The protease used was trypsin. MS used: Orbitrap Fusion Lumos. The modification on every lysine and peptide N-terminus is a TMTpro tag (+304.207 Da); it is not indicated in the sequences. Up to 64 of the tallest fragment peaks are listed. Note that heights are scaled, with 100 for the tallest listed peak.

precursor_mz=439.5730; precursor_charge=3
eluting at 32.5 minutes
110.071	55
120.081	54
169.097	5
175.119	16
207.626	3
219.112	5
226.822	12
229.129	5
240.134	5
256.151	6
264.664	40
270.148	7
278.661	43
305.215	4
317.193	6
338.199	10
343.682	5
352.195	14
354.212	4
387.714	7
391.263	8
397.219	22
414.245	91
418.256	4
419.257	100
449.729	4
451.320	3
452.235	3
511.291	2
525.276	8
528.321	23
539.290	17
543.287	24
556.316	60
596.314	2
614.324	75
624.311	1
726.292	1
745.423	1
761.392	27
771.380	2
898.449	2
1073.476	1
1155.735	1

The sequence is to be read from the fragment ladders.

The neutral mass is 1315.697 Da for the 3+ precursor at m/z 439.5730.

y series from the C-terminal end, starting value H2O + H+ (19.018):
y1 175.119: +156.101 = R
y3 317.193: +142.074 = perhaps A + A
y4 414.245: +97.052 = P
y5 543.287: +129.042 = E
y6 614.324: +71.037 = A
y7 761.392: +147.068 = F
y8 898.449: +137.057 = H
MH+ - last y ion: 418.26 = N with the terminal +304.21

b fragments, read from the N-terminus, starting with one proton (1.007):
b1 419.257: +418.250 = N with the terminal +304.21
b2 556.316: +137.059 = H

So far the sequence reads NHFAEP[142.074]R, with masses in place of the unread parts.

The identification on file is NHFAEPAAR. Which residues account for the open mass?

- AA: calculated 142.074, observed 142.074
Total: 1315.696 Da calculated, 1315.697 Da from the precursor.

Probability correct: 99%
Labelled peaks: imm H = 110.07, imm F = 120.08, PA internal = 169.10, y1+ = 175.12, y4++ = 207.63, FA internal = 219.11, y2-NH3+ = 229.13, PAA internal = 240.13, b2-NH3++ = 270.15, b2++ = 278.66, whole tag = 305.22, y3+ = 317.19, b3-NH3++ = 343.68, b3++ = 352.20, b4++ = 387.71, a1+ = 391.26, y4-NH3+ = 397.22, y4+ = 414.25, b1+ = 419.26, y8++ = 449.73, b5++ = 452.24, y5-H2O+ = 525.28, a2+ = 528.32, b2-NH3+ = 539.29, y5+ = 543.29, b2+ = 556.32, y6-H2O+ = 596.31, y6+ = 614.32, y7+ = 761.39, y8+ = 898.45